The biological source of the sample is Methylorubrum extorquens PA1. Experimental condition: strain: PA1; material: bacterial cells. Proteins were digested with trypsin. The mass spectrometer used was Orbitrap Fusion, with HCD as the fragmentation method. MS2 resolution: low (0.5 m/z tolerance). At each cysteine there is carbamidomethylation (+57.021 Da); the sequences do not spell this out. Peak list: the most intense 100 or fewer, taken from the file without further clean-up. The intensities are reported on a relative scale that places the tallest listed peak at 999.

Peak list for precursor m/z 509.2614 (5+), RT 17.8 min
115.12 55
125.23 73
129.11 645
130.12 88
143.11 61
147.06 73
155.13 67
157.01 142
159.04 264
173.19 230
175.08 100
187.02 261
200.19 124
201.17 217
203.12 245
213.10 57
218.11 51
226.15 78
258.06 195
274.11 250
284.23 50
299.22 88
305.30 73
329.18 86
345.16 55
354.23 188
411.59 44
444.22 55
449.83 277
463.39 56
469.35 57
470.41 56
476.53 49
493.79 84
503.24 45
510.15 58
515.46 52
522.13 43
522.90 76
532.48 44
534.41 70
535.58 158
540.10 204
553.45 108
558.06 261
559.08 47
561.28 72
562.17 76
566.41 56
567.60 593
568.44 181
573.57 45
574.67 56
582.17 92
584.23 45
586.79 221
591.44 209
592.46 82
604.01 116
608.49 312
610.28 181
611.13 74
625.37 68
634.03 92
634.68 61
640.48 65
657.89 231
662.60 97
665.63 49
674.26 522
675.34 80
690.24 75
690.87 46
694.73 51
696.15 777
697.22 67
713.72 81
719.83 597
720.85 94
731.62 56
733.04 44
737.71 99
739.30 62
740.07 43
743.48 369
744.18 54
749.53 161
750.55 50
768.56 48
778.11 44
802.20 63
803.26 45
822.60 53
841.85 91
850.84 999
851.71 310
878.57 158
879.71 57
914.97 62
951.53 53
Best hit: LSDAADAAKPGAKPDAGKESAGASASAK
ID confidence: 99%
Alternatives: n/a
Elemental formula: C105H176N32O41
Share of listed intensity explained: 49%
Bonds covered: 17 of 27
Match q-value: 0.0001
Source protein: Translation initiation factor 2 (TK0001_5588, A0A2N9AXV3)
Position in protein: 260-287
Species: Methylorubrum extorquens
Measured neutral mass: 2541.271 Da
Order not fixed by the main ion series: L1-S2, A5-A7, P10-K13, D15-K18, S24-A25
What each peak is: 850.84 [y19++], 696.15 [b15-H2O++ or y23+++], 129.11 [y1-H2O], 719.83 [y24+++], 567.60 [y19+++], 674.26 [y15++], 743.48 [y25+++], 449.83 [y15+++], 173.19 [a2], 201.17 [b2], 591.44 [y7], 610.28 [y20+++], 749.53 [y9], 878.57 [y10], 200.19 [y2-H2O], 662.60 [y8], 634.03 [y21+++], 592.46 [y7 iso1], 147.06 [y1], 305.30 [y3], 534.41 [y6], 625.37 [y14++], 879.71 [y10 iso1], 463.39 [y5], 218.11 [y2], 750.55 [y9 iso1]